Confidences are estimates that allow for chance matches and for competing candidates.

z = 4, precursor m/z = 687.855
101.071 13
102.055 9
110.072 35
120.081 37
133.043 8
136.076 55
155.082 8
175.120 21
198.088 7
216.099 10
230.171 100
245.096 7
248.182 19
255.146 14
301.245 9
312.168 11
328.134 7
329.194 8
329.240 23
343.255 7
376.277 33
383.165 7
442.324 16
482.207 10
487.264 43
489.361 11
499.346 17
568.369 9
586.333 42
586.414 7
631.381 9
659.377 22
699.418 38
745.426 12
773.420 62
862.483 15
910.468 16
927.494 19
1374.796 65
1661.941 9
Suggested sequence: [TMT6plex]-VLGC[Carbamidomethyl]NPGPM[Oxidation]TLQGTNTYLVGTGPR - high
Modified residues: a TMT 6/10/11-plex tag on the N-terminus, carbamidomethylation on C4 and oxidation on M9; Cleavages seen: 12 of 23; Observed mass: 2747.391 Da; Order not fixed by the main ion series: P6-G7, P8-T16, G20-T21, G22-P23
What each peak is: 101.071 immonium Q, 133.043 immonium C(cam), 136.076 immonium Y, 155.082 internal-PG, 175.120 y1, 198.088 internal-TN-18, 216.099 internal-TN, 230.171 whole tag, 245.096 internal-PM[Oxidation], 255.146 y2-17, 301.245 a1, 312.168 y3-17, 329.194 y3, 329.240 b1, 442.324 b2, 487.264 y5, 499.346 b3, 586.333 y6, 631.381 a4, 659.377 b4, 699.418 y7, 745.426 a5, 773.420 b5, 862.483 y8, 910.468 b7-17, 927.494 b7

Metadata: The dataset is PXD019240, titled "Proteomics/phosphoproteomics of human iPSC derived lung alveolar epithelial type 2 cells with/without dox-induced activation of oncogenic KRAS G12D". Taxon: Homo sapiens. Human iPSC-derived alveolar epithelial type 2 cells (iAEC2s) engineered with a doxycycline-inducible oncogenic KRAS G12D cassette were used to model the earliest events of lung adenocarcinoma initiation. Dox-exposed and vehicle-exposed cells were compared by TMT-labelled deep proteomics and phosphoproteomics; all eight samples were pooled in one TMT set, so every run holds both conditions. Sample details: strain: iPSC line with NKX2-1 GFP and SFTPC tdTomato reporters; material: iPSC-derived alveolar epithelial type 2 cells; genotype: doxycycline-inducible KRAS G12D in AAVS1; extract: whole proteome; tmt mix: doxycycline vs vehicle. The digestion used trypsin. Measured on Q Exactive HF-X. The software merged each recognised isotope cluster into one peak at charge 1.